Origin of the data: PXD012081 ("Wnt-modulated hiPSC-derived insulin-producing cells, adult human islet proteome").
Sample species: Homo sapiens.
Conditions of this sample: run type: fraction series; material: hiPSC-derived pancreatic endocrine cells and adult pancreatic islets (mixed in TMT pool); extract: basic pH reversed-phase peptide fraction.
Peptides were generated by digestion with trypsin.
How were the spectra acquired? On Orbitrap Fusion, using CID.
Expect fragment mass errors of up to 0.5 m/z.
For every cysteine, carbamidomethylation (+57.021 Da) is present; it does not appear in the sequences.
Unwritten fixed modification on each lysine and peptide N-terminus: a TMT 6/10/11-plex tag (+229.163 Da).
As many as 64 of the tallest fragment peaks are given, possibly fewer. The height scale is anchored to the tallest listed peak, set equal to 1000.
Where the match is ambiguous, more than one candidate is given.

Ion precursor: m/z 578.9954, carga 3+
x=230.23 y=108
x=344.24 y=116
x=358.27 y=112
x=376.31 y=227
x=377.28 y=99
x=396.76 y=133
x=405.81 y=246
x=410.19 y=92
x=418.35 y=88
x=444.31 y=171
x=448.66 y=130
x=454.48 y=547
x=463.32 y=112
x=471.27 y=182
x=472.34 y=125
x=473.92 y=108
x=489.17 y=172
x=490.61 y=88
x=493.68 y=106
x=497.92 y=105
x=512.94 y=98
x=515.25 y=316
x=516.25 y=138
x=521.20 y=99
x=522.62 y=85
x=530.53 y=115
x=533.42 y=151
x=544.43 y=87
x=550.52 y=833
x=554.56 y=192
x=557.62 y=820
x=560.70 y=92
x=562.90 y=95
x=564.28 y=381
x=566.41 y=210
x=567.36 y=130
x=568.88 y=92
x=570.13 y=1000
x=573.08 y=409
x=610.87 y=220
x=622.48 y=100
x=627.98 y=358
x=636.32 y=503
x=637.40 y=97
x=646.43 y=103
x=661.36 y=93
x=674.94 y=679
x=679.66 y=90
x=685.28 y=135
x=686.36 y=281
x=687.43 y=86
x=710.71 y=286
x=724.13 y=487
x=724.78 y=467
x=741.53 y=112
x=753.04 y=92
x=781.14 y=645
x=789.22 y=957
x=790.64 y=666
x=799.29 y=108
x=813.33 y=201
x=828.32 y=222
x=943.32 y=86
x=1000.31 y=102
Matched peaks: 444.31 is y4, 515.25 is y5 +A, 741.53 is y7 +LI, 828.32 is y8 +S, 943.32 is y9 +D, 550.52 is y10 2+ +R, 521.20 is b2 +YQ, 636.32 is b3 +D, 396.76 is b4 2+ +R, 454.48 is b5 2+ +D, 497.92 is b6 2+ +S, 554.56 is b7 2+ +L, 610.87 is b8 2+ +I, 646.43 is b9 2+ +A, 674.94 is b10 2+ +G, 724.13 is b11 2+ +V, 781.14 is b12 2+ +I, 573.08 is precursor-H2O 3+, 516.25 is y5 13C, 637.40 is b3 13C
Possible identities:
* YQDRDSLIAGVIR - near certain, 99%
Modified residues: only the fixed ones
Monoisotopic mass: 1733.9627 Da
Intensity explained: 39%
Backbone bonds with an ion: 11 of 12
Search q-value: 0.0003
Protein match: TBC1 domain family member 17 (TBC1D17, Q9HA65)
Species: Homo sapiens
Observed mass: 1733.964 Da
Stretches of unproven order: Y1-Q2